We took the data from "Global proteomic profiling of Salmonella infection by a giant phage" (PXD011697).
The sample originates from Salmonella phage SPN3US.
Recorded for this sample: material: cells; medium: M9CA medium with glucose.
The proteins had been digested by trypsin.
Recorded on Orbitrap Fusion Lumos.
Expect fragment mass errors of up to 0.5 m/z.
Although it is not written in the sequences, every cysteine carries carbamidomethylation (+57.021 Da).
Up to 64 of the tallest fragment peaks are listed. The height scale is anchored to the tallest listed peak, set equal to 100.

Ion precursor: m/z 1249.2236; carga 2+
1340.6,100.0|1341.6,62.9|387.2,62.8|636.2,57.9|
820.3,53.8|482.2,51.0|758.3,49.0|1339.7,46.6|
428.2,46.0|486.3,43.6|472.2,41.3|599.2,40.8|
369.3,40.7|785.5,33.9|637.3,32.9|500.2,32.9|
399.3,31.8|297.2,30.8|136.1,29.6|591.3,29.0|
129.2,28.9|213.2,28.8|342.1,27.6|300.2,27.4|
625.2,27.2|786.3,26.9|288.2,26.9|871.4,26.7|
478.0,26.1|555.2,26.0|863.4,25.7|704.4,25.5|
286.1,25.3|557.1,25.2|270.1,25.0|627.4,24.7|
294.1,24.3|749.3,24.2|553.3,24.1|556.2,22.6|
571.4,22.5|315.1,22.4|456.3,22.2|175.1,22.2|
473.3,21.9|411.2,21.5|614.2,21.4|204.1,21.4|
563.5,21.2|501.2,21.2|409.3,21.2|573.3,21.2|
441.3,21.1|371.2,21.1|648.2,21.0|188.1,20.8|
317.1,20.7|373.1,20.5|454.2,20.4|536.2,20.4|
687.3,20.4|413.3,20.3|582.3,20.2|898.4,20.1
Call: IVSSLVADIIM(+15.99)PPLGLLIGGIDFK
Match probability: 0.99
Molecular formula: C117H197N25O32S
Theoretical neutral mass: 2496.4277 Da
Precursor mass error: +2.0 ppm
Observed mass: 2496.433 Da
Order not shown by the fragments: I1-V2, A7-D8, I10-M11, P12-L17, G19-I21, F23-K24
What each peak is:
y1-H2O	129.2
b2	213.2
y2	294.1
b3	300.2
b4-H2O	369.3
b4	387.2
y3	409.3
a5	472.2
b5-H2O	482.2
b5	500.2
a6	571.4
b6	599.2
y6	636.2
y7	749.3
b8	785.5
b9	898.4
y13	1339.7